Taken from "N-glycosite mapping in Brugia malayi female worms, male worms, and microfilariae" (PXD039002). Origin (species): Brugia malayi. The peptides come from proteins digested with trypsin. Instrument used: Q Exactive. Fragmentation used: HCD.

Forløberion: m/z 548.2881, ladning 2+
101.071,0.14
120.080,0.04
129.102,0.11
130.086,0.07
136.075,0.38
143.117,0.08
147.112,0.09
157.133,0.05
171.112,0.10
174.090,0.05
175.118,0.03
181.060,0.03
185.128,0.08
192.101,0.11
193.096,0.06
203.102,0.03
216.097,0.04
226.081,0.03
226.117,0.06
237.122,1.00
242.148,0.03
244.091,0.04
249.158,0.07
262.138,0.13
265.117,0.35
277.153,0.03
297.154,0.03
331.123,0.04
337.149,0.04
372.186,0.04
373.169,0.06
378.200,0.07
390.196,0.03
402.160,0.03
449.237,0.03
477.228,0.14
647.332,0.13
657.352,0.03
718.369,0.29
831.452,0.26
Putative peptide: TYIAVASQDK
How sure: 99%
Molecular formula: C48H78N12O17
Theoretical neutral mass: 1094.5608 Da
Share of listed intensity explained: 88%
Bond coverage: 7 of 9
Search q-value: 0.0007
Order taken from the database: T1-Y2, V5-A6
Assigned peaks:
101.071,0.14 = Imm-Q
120.080,0.04 = unassigned
129.102,0.11 = y1-H2O
130.086,0.07 = y1-NH3
136.075,0.38 = Imm-Y
143.117,0.08 = int. AV-CO
147.112,0.09 = y1
157.133,0.05 = int. IA-CO
171.112,0.10 = int. AV
174.090,0.05 = unassigned
175.118,0.03 = unassigned
181.060,0.03 = unassigned
185.128,0.08 = int. IA
192.101,0.11 = unassigned
193.096,0.06 = unassigned
203.102,0.03 = unassigned
216.097,0.04 = int. SQ
226.081,0.03 = unassigned
226.117,0.06 = unassigned
237.122,1.00 = a2
242.148,0.03 = int. AVA
244.091,0.04 = int. QD
249.158,0.07 = int. YI-CO
262.138,0.13 = y2
265.117,0.35 = b2
277.153,0.03 = int. YI
297.154,0.03 = unassigned
331.123,0.04 = int. SQD
337.149,0.04 = unassigned
372.186,0.04 = y3-H2O
373.169,0.06 = y3-NH3
378.200,0.07 = b3
390.196,0.03 = y3
402.160,0.03 = int. ASQD
449.237,0.03 = b4
477.228,0.14 = y4
647.332,0.13 = y6
657.352,0.03 = unassigned
718.369,0.29 = y7
831.452,0.26 = y8